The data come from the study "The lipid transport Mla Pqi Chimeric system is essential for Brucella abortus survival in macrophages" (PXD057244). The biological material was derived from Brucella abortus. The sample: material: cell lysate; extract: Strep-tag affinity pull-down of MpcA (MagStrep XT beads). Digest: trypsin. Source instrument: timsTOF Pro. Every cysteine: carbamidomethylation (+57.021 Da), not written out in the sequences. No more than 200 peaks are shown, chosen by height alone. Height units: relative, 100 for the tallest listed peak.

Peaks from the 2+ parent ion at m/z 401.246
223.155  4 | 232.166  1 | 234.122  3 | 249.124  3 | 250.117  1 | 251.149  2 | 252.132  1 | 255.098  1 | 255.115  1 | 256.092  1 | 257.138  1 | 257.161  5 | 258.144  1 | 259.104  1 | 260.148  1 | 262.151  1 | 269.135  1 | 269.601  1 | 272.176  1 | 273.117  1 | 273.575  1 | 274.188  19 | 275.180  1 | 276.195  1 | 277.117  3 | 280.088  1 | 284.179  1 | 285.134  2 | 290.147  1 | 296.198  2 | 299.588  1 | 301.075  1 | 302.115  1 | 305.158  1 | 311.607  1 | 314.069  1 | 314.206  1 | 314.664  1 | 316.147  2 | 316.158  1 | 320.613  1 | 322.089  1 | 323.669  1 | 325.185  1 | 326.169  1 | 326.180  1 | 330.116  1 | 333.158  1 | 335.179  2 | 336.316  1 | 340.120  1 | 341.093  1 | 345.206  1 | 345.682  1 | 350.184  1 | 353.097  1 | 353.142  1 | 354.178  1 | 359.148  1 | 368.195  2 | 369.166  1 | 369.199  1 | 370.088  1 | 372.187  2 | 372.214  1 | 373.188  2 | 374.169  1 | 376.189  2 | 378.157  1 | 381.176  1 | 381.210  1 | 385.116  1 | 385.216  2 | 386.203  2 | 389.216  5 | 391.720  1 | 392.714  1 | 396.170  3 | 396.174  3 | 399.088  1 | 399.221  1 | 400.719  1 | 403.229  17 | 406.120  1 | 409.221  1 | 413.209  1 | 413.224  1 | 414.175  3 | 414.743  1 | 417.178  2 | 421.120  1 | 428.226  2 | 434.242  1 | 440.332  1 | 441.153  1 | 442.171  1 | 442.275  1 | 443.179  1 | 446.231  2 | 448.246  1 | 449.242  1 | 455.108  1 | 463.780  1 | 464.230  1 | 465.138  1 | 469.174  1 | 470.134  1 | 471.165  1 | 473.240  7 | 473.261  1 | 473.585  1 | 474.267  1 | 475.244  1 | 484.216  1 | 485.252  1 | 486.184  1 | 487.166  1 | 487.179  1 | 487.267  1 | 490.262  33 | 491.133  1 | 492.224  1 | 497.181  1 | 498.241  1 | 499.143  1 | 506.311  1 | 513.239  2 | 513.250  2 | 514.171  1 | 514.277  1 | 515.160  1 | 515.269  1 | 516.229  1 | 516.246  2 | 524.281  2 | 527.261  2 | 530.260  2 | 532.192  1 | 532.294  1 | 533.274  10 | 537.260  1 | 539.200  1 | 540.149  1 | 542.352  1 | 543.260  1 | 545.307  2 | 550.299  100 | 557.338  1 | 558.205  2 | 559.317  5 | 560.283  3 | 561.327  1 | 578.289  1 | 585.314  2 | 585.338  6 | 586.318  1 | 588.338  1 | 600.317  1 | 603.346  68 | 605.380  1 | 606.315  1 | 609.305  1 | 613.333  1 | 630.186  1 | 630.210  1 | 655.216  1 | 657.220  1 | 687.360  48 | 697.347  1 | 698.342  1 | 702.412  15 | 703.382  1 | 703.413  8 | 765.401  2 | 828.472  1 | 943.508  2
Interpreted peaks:
290.147	y2
389.216	y3
490.262	y4
603.346	y5
702.412	y6
273.117	y2-NH3
372.187	y3-NH3
473.240	y4-NH3
585.338	y5-H2O
296.198	int VIT-H2O
314.206	int VIT
703.413	y6 isotope
Putative peptide: VVITVDR
Confidence: 90%
Could also be: VVITDVR (5%)
Mods: none; Calculated mass: 800.4756 Da; Explained intensity: 28%; Bonds covered: 5 of 6; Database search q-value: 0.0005; Organism: Brucella abortus